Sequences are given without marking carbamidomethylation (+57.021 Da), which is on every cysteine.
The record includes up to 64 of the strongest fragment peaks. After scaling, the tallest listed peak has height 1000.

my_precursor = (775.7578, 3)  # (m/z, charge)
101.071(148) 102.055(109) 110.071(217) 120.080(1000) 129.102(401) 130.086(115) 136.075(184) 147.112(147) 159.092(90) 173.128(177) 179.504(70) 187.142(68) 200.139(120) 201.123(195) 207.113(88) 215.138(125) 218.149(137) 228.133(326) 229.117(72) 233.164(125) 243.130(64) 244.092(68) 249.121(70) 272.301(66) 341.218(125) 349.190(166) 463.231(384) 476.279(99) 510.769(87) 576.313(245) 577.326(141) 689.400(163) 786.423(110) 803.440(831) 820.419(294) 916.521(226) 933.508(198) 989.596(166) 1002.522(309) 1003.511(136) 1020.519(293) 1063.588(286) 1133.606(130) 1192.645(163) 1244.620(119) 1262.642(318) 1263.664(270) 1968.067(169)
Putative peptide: KSFLTQDLSLEFLNLINMAK (almost certain)
Modified residues: none | Formula: C106H173N25O31S | Error: +2.8 ppm | Matched intensity: 82% | Bonds covered: 15 of 19 | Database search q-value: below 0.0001 | Organism: Mus musculus | Order not fixed by the main ion series: K1-L4, Q6-D7
What each peak is:
immonium F	120.080
y7+	803.440
y1-H2O+	129.102
y4+	463.231
LN internal	228.133
b11+	1262.642
b9-H2O+	1002.522
b7+	820.419
b9+	1020.519
y9+	1063.588
y5+	576.313
y8+	916.521
b8+	933.508
y2-NH3+	201.123
y3+	349.190
y6+	689.400
y10+	1192.645
immonium Q	101.071
y1+	147.112
b5+	577.326
y2+	218.149
b9-NH3+	1003.511
b10+	1133.606
LT internal	215.138
LNL internal	341.218
y2-H2O+	200.139
b11-H2O+	1244.620
y1-NH3+	130.086
y7-NH3+	786.423
immonium E	102.055
b4+	476.279
b9++	510.769
DL internal	229.117
LT-CO internal	187.142
QD internal	244.092

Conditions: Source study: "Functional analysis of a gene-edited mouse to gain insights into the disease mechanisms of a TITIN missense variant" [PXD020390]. Organism(s): Mus musculus. Experimental condition: material: heart. Digestion was done with trypsin. Acquisition instrument: Q Exactive.